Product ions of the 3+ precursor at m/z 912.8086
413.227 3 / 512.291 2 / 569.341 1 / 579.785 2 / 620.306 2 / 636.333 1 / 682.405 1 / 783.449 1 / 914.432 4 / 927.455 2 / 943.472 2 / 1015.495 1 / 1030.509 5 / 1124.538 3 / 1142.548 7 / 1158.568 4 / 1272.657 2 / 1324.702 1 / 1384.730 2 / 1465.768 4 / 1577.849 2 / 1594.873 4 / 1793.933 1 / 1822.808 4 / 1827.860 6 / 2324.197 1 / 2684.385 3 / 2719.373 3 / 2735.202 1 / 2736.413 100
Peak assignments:
413.227,y3
512.291,y4
569.341,b5
579.785,y10^2
620.306,b11^2
636.333,y11^2
682.405,y6
783.449,y7
927.455,b8
943.472,y8
1030.509,y9
1124.538,b10-H2O
1142.548,b10
1158.568,y10
1272.657,b23-H2O^2
1384.730,y12
1465.768,b13
1577.849,y14-NH3
1594.873,y14
1793.933,b16
2324.197,b21
2736.413,p
Rank 1: RLEGIENDSQPILLQSC[+57.0215]TGLVTHR
Certainty: almost certain
Calculated monoisotopic mass: 2735.4025 Da
Bonds covered: 13 of 23
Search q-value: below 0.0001
Stretches of unproven order: R1-I5, E6-D8, S9-Q10, G19-L20, T22-R24

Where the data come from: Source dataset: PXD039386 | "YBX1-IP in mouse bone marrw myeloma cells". Origin (species): Mus musculus. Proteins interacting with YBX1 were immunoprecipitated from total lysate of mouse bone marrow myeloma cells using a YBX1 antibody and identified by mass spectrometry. Recorded for this sample: material: bone marrow myeloma cells; treatment: immunoprecipitation with anti-YBX1 antibody; extract: YBX1 immunoprecipitate, in-gel trypsin digest. The digesting enzyme was trypsin. Spectra from Q Exactive HF, fragmentation method CID.